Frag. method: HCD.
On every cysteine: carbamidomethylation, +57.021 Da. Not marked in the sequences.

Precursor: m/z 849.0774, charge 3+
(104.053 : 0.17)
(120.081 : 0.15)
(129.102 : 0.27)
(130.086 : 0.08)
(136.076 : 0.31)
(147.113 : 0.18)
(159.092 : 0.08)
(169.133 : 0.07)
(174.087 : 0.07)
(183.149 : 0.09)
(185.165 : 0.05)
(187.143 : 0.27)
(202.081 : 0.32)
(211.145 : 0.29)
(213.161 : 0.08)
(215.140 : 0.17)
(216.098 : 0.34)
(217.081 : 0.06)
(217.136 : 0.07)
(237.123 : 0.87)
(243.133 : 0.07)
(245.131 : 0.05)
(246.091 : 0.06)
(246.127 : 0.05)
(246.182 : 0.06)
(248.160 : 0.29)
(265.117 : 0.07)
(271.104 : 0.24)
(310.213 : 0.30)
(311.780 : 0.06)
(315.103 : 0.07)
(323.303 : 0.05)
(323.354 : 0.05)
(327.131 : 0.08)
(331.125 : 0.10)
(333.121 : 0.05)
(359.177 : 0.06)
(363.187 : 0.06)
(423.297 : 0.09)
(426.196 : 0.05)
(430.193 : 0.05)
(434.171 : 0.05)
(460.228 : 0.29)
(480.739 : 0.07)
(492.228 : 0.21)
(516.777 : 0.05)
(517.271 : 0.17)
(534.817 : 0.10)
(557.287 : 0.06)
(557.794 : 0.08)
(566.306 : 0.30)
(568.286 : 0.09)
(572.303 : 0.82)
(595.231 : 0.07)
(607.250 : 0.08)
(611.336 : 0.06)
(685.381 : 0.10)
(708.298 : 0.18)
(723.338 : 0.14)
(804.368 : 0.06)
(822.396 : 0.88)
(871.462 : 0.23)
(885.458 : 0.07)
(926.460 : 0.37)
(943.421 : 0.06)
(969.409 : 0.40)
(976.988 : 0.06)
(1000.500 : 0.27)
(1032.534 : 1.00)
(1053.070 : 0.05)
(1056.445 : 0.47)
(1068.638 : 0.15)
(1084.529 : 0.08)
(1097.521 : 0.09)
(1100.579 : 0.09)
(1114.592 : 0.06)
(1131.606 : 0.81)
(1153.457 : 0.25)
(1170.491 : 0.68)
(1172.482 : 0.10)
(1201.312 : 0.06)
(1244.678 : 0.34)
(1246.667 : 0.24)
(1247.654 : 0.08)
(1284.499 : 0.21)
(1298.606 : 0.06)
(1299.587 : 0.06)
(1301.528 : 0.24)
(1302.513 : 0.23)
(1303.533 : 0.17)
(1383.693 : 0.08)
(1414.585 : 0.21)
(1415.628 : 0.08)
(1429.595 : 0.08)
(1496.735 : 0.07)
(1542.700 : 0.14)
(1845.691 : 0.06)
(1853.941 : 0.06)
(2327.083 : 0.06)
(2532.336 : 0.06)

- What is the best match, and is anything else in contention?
  1. KTYNTDVPLVLMNSFNTDEDTK, probability 0.99

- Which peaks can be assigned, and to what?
  147.113: y1
248.160: y2
363.187: y3
492.228: y4
607.250: y5
708.298: y6
969.409: y8
1056.445: y9
1170.491: y10
1301.528: y11
723.338: b6
822.396: b7
460.228: b8^2+
1032.534: b9
516.777: b9^2+
1131.606: b10
566.306: b10^2+
1244.678: b11
129.102: y1-18
130.086: y1-17
1153.457: y10-17
1284.499: y11-17
1114.592: b10-17
557.794: b10-17^2+
174.087: int(NS-28)
183.149: int(PL-28)
185.165: int(LV-28)
202.081: int(NS)
211.145: int(PL)
213.161: int(LV)
216.098: int(NT)
217.081: int(TD)
217.136: int(LM-28)
237.123: int(TY-28)
245.131: int(LM)
246.091: int(MN)
265.117: int(TY)
310.213: int(VPL)
331.125: int(NTD)
333.121: int(MNS)
423.297: int(PLVL)
430.193: int(NTDV)
104.053: M immonium
120.081: F immonium
136.076: Y immonium

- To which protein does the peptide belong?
  UTP--glucose-1-phosphate uridylyltransferase (UGP2, Q16851), residues 151 to 172.

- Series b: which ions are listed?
  b6, b7, b8, b9, b10 and b11.

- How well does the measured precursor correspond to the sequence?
  Theory gives m/z 849.0757; the error is then +2.0 ppm.